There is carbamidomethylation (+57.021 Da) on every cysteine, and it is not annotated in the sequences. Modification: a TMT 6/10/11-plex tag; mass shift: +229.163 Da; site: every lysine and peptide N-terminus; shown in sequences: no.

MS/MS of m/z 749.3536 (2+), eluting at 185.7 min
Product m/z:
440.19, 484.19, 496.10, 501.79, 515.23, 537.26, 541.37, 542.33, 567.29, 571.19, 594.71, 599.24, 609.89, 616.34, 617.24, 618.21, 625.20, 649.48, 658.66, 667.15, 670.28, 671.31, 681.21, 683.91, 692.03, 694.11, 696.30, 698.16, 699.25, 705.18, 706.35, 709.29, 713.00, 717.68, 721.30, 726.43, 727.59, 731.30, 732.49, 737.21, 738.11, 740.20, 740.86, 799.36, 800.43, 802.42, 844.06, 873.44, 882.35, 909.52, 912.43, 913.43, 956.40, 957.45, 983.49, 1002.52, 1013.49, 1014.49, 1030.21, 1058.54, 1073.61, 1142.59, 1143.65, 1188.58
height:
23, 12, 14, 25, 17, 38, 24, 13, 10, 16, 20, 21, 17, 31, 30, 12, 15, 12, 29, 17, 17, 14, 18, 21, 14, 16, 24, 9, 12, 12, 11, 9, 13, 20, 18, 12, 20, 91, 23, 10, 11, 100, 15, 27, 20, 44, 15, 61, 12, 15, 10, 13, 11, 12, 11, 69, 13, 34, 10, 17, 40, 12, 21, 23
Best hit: DGLTWAEADQY
Posterior probability: 99%
Modifications: only the fixed ones
Explained intensity: 33%
Protein match: Asialoglycoprotein receptor 2 (Asgr2, P08290)
Protein positions: 187-197
Species: Rattus norvegicus
Annotated peaks: 496.10 y(4), 515.23 b(3), 616.34 b(4), 625.20 y(5), 696.30 y(6), 740.20 precursor-H2O 2+, 802.42 b(5), 873.44 b(6), 882.35 y(7), 983.49 y(8), 1002.52 b(7), 1073.61 b(8), 1188.58 b(9)

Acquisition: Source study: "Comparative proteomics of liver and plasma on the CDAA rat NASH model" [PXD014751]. The biological source of the sample is Rattus norvegicus. Experimental condition: strain: Han Wistar (RjHan:WI); time: 12 weeks on diet; diet: CDAA and CSAA animals mixed in one TMT plex. The protease here was trypsin. The instrument in this experiment was Orbitrap Fusion Lumos; ions were fragmented by CID. Fragment tolerance: 0.5 m/z.